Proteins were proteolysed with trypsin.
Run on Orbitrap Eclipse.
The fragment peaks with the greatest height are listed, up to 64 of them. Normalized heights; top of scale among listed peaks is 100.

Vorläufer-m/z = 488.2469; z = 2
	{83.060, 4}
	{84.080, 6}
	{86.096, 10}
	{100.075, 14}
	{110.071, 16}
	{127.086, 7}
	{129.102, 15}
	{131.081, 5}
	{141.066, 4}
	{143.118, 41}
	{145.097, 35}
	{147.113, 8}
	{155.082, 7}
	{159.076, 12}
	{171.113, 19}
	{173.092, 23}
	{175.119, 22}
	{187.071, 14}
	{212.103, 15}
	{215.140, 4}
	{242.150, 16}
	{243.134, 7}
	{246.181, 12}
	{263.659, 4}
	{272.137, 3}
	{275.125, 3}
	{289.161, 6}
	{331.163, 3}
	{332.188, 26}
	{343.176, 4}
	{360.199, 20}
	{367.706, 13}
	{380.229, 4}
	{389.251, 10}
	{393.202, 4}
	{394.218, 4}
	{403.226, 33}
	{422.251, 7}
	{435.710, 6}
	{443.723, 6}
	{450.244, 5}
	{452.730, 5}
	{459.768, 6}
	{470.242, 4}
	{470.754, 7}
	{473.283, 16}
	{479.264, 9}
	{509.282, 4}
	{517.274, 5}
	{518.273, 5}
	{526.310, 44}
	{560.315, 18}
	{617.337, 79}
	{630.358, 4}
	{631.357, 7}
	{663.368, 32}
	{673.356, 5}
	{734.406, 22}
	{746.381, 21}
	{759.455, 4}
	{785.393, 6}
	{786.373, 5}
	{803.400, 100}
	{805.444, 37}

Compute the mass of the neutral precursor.
(m/z − 1.00728) × 2 = 974.479 Da.

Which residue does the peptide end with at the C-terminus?
Arginine (R).

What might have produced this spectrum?
  ATGEGSIANR - 0.99

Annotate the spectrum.
  175.119 y1
  289.161 y2
  360.199 y3
  473.283 y4
  560.315 y5
  617.337 y6
  746.381 y7
  803.400 y8
  452.730 y9++
  173.092 b2
  272.137 y2-NH3
  343.176 y3-NH3
  785.393 y8-H2O
  786.373 y8-NH3
  393.202 y8-H2O++
  443.723 y9-H2O++
  155.082 b2-H2O
  212.103 b3-H2O
  145.097 a2
  131.081 TG-CO internal
  141.066 TG-H2O internal
  159.076 TG internal
  187.071 GE internal
  86.096 Imm-L/I

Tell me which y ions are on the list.
y1, y2, y3, y4, y5, y6, y7, y8 and y9.

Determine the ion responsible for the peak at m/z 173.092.
It is b2 at m/z 173.092: the first 2 residues (AT), charge 1+.

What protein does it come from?
LITAF domain-containing protein (TGME49_246220, S8EV43), residues 485 to 494.